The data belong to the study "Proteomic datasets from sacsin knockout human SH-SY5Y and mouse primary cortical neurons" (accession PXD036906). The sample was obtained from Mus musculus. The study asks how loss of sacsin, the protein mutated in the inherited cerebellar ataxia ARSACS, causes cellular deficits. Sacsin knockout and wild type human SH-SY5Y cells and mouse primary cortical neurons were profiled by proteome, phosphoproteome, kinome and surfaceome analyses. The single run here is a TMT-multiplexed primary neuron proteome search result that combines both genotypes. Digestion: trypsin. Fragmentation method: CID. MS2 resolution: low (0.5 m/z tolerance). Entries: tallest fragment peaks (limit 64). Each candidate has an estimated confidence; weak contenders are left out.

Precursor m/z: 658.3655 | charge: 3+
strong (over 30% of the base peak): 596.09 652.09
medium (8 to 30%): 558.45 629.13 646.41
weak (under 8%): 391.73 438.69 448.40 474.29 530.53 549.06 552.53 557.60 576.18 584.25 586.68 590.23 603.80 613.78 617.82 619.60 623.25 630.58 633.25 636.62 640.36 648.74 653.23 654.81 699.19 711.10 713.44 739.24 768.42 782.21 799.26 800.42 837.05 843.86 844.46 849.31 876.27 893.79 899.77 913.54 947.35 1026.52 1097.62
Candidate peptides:
- [TMT6plex]-QLLESLLAHYC[Carbamidomethyl]QLR	0.99
Modifications: a TMT 6/10/11-plex tag on the N-terminus and carbamidomethylation on C11 | Elemental formula: C85[13C]4H146N23[15N]O24S | Monoisotopic mass: 1972.0767 Da | Backbone bonds with an ion: 6 of 13 | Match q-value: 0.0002
Peak labels:
| m/z | ion |
|---|---|
| 576.18 | y4 |
| 739.24 | y5 |
| 876.27 | y6 |
| 438.69 | y6^2 |
| 947.35 | y7 |
| 800.42 | b5 |
| 913.54 | b6 |
| 1026.52 | b7 |
| 1097.62 | b8 |
| 617.82 | b9^2 |
| 652.09 | p-18^3 |